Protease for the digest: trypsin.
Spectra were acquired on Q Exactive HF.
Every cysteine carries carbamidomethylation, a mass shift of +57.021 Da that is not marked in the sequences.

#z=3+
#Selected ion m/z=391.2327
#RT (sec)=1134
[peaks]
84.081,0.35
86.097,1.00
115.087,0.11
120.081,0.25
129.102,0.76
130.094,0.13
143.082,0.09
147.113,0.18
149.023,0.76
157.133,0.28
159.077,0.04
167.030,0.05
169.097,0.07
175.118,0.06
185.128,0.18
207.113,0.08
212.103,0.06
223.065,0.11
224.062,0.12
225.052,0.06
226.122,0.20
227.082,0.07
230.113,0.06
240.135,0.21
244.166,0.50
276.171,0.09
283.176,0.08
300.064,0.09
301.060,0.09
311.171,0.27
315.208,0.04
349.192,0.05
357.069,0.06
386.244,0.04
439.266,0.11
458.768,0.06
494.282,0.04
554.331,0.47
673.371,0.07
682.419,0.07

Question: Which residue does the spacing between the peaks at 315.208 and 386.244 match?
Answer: The spacing of 71.036 matches alanine (A), whose residue mass is 71.037.

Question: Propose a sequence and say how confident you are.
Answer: IAASFKPAAAPK
Est. probability: 99%

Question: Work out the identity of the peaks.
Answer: 84.081 = imm. K-NH3, 86.097 = imm. L/I, 115.087 = AA-CO internal, 120.081 = imm. F, 129.102 = y1-H2O, 143.082 = AA internal, 147.113 = y1, 157.133 = a2, 159.077 = AS internal, 169.097 = PA internal, 185.128 = b2, 212.103 = AAS-H2O internal, 230.113 = AAS internal, 240.135 = PAA internal, 244.166 = y2, 276.171 = FK internal, 311.171 = PAAA internal, 315.208 = y3, 386.244 = y4, 458.768 = y9²⁺, 494.282 = y10²⁺, 554.331 = y6, 682.419 = y7

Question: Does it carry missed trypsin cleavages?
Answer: Missed sites: 0.

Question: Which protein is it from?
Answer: Translation initiation factor IF-2 (infB, Q04LW0, Streptococcus pneumoniae), residues 46 to 57.

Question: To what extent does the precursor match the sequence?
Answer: The deviation from the calculated m/z of 391.2326 is +0.2 ppm.